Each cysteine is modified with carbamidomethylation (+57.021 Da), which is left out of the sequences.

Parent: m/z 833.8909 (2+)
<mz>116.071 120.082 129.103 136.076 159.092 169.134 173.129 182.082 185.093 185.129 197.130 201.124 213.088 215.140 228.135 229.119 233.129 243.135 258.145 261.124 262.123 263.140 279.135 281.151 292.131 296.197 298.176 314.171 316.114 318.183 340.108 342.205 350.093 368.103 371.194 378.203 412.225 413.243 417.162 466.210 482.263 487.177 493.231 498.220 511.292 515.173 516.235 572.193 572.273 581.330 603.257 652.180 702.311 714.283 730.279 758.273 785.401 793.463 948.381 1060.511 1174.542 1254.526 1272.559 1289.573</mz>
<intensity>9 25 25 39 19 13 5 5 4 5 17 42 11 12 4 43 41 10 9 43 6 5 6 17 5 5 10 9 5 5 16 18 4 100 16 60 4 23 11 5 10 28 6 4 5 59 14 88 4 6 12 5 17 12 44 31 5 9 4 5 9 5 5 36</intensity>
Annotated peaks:
ion	m/z
immonium Y	136.08
a2	201.12
b2	229.12
y2-H2O	263.14
y2	281.15
b3	342.21
y3	378.20
b4	413.24
y4	493.23
b7	785.40
b10	1060.51
b11	1174.54
y11	1254.53
b12-NH3	1272.56
b12	1289.57
Peptide: DLLAKDESGMNDPYV (near certain, 99%)
PTMs: none; Elemental formula: C71H111N17O27S; Calculated mass: 1665.7556 Da; Mass error: +7.0 ppm; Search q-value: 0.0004; Precursor neutral mass: 1665.767 Da; Peptide ends: one end was not made by the enzyme

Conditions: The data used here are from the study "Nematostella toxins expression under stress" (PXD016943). The analysed material came from Nematostella vectensis. The study asks how abiotic stress affects venom (toxin) production in the sea anemone Nematostella vectensis from populations along a latitudinal cline. For proteomics, female polyps from a Massachusetts and a North Carolina population were exposed to a combined stress (heat, salinity, UV) or kept at control conditions, and their proteomes were compared by label-free quantification, with control and stress samples run in pairs and technical triplicates. Experimental condition: material: whole polyps (3 females pooled); strain: North Carolina population; treatment: control (20 °C, normal conditions). Digested with trypsin. The instrument was Q Exactive, and the fragmentation method was HCD.